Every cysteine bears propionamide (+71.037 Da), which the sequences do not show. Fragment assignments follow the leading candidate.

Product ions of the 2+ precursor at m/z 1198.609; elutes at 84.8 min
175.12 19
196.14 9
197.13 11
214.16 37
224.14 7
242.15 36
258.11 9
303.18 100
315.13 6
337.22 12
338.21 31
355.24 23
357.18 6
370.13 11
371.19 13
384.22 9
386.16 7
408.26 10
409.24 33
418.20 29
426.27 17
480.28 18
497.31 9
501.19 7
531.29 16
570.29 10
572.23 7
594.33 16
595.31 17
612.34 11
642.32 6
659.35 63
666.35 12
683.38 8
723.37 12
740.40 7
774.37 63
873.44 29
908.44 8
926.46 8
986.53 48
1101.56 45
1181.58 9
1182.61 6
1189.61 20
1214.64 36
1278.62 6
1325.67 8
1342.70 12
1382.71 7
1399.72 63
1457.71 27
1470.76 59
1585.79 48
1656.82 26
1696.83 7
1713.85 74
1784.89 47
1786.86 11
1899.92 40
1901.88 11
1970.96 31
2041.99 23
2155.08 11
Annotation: y1 +R at 175.12 | y2 +Q at 303.18 | y3 +D at 418.20 | y4 +I at 531.29 | y5 +Q at 659.35 | y6 +D at 774.37 | y7 +V at 873.44 | y8 +L at 986.53 | y9 +D at 1101.56 | y10 +L at 1214.64 | y11 +Q at 1342.70 | y12 +G at 1399.72 | y13 +A at 1470.76 | y14 +D at 1585.79 | y15 +A at 1656.82 | y16 +G at 1713.85 | y17 +A at 1784.89 | y18 +D at 1899.92 | y19 +A at 1970.96 | y20 +A at 2041.99 | y21 +L at 2155.08 | b2 +QI at 242.15 | b3 +L at 355.24 | b4 +A at 426.27 | b5 +A at 497.31 | b6 +D at 612.34 | b7 +A at 683.38 | b8 +G at 740.40 | b10 +AD at 926.46 | y5-NH3 at 642.32 | y11-NH3 at 1325.67 | y12-NH3 at 1382.71 | y16-NH3 at 1696.83 | b2-H2O at 224.14 | b3-H2O at 337.22 | b3-NH3 at 338.21 | b4-H2O at 408.26 | b4-NH3 at 409.24 | b5-NH3 at 480.28 | b6-H2O at 594.33 | b6-NH3 at 595.31 | b7-NH3 at 666.35 | b8-NH3 at 723.37 | b10-H2O at 908.44 | b14-NH3 at 1278.62 | a2 at 214.16 | parent-H2O^2 at 1189.61 | internal AAD at 258.11 | internal ADAG at 315.13 | internal QLD at 357.18 | internal LAAD at 371.19
Call: QILAADAGADAGQLDLVDQIDQR
ID confidence: very high
Modifications: none | Share of listed intensity explained: 91% | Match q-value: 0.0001 | Protein: Zinc finger and BTB domain-containing protein 7A (ZBTB7A, O95365) | Location: 130-152 | Species: Homo sapiens

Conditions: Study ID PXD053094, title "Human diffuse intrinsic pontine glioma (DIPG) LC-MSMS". The sample derives from Homo sapiens. Conditions of this sample: material: anti-Flag immunoprecipitate from whole-cell lysate; extract: Flag affinity pull-down, SDS-PAGE gel bands. Enzyme used for proteolysis: trypsin. Instrument used: Q Exactive HF. Fragmentation used: HCD.